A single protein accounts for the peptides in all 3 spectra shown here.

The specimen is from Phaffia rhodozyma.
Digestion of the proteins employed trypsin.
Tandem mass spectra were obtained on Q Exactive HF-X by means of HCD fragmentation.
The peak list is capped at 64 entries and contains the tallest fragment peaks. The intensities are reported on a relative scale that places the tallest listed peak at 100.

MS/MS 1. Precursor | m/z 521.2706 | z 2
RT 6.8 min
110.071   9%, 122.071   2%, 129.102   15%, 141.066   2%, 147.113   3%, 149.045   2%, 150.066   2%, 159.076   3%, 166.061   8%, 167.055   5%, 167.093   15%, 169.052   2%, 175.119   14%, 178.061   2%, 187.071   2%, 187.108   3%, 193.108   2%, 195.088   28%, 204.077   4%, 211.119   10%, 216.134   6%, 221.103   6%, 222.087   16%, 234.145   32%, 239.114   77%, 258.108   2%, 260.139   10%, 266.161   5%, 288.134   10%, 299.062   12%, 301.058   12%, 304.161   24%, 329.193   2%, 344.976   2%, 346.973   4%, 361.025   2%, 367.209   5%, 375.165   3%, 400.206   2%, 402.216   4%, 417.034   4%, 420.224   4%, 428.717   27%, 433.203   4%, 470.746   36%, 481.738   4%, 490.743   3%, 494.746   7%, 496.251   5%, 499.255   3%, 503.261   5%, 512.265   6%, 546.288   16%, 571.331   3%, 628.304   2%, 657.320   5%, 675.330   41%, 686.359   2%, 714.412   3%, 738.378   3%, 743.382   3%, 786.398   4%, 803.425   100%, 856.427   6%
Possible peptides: {"THKELEER": 0.99}
Ions assigned: 110.071 imm H | 175.119 y_1 | 211.119 a_2 | 221.103 b_2-H2O | 239.114 b_2 | 266.161 internal HK | 304.161 y_2 | 367.209 b_3 | 402.216 y_6++ | 433.203 y_3 | 470.746 y_7++ | 496.251 b_4 | 512.265 precursor-H2O++ | 546.288 y_4 | 657.320 y_5-H2O | 675.330 y_5 | 738.378 b_6 | 786.398 y_6-NH3 | 803.425 y_6

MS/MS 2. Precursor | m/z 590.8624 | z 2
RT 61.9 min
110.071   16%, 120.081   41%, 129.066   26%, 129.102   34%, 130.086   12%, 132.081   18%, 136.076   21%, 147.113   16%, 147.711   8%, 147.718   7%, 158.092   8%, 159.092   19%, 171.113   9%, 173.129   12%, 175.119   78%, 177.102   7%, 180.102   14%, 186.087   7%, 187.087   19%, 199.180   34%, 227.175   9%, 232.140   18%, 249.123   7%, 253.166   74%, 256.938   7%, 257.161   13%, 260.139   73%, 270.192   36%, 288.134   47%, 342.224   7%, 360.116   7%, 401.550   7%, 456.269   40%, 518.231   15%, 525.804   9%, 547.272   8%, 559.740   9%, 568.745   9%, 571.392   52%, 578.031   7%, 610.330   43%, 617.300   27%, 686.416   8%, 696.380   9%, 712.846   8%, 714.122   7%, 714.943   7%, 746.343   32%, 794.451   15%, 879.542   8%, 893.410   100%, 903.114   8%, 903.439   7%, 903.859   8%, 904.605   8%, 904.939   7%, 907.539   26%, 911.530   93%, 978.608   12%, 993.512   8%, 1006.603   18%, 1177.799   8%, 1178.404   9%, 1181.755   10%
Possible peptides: {"LRPQDLALVR": 0.99}
Ions assigned: 158.092 y_1-NH3 | 175.119 y_1 | 253.166 b_2-NH3 | 257.161 y_2-NH3 | 270.192 b_2 | 456.269 y_8++ | 525.804 y_9-NH3++ | 571.392 y_5 | 610.330 b_5 | 686.416 y_6 | 794.451 b_7 | 879.542 a_8 | 907.539 b_8 | 911.530 y_8 | 978.608 a_9 | 1006.603 b_9
Probably co-isolated: TWFEVNNDR, 2+, precursor 590.77. Ions: 288.134 b_2 | 518.231 y_4 | 617.300 y_5 | 746.343 y_6 | 893.410 y_7

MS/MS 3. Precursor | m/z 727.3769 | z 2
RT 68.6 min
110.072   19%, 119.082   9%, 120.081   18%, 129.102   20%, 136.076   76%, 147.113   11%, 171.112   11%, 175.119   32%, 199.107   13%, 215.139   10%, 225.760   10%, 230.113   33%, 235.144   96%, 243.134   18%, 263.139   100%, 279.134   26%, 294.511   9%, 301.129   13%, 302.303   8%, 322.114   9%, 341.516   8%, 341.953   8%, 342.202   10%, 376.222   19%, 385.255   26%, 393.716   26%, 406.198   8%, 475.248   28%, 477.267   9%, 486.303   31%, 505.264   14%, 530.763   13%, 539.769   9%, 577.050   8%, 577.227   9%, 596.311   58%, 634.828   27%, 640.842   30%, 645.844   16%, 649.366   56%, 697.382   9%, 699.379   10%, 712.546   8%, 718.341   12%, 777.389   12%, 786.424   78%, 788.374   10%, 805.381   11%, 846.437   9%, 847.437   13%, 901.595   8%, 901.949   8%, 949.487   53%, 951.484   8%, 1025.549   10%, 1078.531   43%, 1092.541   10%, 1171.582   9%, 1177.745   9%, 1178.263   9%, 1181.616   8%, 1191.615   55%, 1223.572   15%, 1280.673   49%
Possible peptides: {"YVLEYHYTPLR": 0.99}
Ions assigned: 110.072 imm H | 136.076 imm Y | 171.112 internal TP-CO | 175.119 y_1 | 199.107 internal TP | 215.139 internal LE-CO | 235.144 a_2 | 243.134 internal LE | 263.139 b_2 | 301.129 internal YH | 342.202 internal VLE | 376.222 b_3 | 385.255 y_3 | 393.716 y_6++ | 406.198 internal LEY | 475.248 y_7++ | 477.267 a_4 | 486.303 y_4 | 505.264 b_4 | 530.763 y_8-H2O++ | 539.769 y_8++ | 596.311 y_9++ | 645.844 y_10++ | 649.366 y_5 | 777.389 a_6 | 786.424 y_6 | 805.381 b_6 | 949.487 y_7 | 1078.531 y_8 | 1191.615 y_9

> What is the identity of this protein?
Predicted haloacid dehalogenase-like hydrolase (A0A0F7SW29).

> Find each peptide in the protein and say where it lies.
YVLEYHYTPLR (24-34), LRPQDLALVR (198-207), THKELEER (208-215).

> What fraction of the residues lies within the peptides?
29 of 251 residues covered (12%).